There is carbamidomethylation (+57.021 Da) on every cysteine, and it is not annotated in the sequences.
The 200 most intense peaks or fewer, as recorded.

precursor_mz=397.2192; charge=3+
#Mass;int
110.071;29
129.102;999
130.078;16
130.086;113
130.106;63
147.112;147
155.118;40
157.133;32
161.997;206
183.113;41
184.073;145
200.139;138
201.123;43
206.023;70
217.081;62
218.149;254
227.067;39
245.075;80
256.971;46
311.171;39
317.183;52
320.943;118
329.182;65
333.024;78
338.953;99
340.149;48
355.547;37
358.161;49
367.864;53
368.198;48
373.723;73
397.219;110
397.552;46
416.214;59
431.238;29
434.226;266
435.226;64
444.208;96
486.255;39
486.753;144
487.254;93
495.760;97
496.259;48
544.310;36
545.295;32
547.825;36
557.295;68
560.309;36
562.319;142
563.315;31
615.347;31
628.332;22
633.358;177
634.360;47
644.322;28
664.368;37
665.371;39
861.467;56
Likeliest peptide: AKEDLAKSEAK - 99%
Modifications: none
Theoretical neutral mass: 1188.6350 Da
Error: +0.6 ppm
Explained intensity: 77%
Bond coverage: 8 of 10
Source protein: Myosin-4 (Myh4, Q5SX39)
Species: Mus musculus
Measured neutral mass: 1188.636 Da
Residues the ladder does not order: A1-K2, S8-E9
Matched peaks: 129.102: y1-H2O, 130.086: y1-NH3, 130.106: y1-H2O 13C, 147.112: y1, 183.113: b2-NH3, 200.139: b2, 201.123: y2-NH3, 217.081: internal SE, 218.149: y2, 227.067: internal ED-H2O, 245.075: internal ED, 311.171: b3-H2O, 317.183: y6++, 329.182: b3, 340.149: internal EDL-H2O, 358.161: internal EDL, 373.723: y7++, 397.219: precursor+++, 397.552: precursor+++ 13C, 416.214: y4-H2O, 431.238: y8++, 434.226: y4, 435.226: y4 13C, 444.208: b4, 486.255: internal KEDL, 486.753: b9++, 487.254: b9++ 13C, 495.760: y9++, 496.259: y9++ 13C, 544.310: y5-H2O, 545.295: y5-NH3, 557.295: b5, 562.319: y5, 615.347: y6-H2O, 628.332: b6, 633.358: y6, 634.360: y6 13C, 861.467: y8

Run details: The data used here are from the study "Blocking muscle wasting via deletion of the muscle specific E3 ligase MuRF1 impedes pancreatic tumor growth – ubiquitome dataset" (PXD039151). Sample source (organism): Mus musculus. Recorded for this sample: material: tibialis anterior muscle (pooled); extract: diGly (K-ε-GG) ubiquitin remnant peptide enrichment. The digest was prepared with trypsin. Fragmentation by HCD; spectra measured on Orbitrap Fusion Lumos.